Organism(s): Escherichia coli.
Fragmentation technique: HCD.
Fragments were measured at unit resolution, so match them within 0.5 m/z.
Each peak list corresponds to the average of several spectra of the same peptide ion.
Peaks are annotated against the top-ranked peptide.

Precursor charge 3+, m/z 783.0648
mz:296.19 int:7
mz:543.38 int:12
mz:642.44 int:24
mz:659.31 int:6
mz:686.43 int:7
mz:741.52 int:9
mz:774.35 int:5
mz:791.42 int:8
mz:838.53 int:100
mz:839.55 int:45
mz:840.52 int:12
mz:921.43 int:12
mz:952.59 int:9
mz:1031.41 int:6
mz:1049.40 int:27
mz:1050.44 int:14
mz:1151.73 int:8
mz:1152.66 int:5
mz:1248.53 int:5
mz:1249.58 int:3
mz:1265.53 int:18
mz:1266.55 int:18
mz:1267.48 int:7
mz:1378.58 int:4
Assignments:
543.38  y4
642.44  y5 +V
741.52  y6 +V
838.53  y7 +P
1151.73  y10 +SLL
791.42  b7
1049.40  b9 +EE
659.31  b6-H2O
774.35  b7-NH3
1031.41  b9-H2O
1265.53  b11-H2O
1266.55  b11-NH3
1378.58  b12-H2O
839.55  y7 M+1
1050.44  b9 M+1
1152.66  y10 M+1
1267.48  b11-NH3 M+1
Suggested sequence: PTEGEYNEEFSLLPVVNYL[+6.0201]K (high)
Chemical formula: C102[13C]6H161N23O35
Monoisotopic mass: 2346.1727 Da
Backbone bonds with an ion: 7 of 19
Protein match: Phosphoglycerate kinase (pgk, P0A799)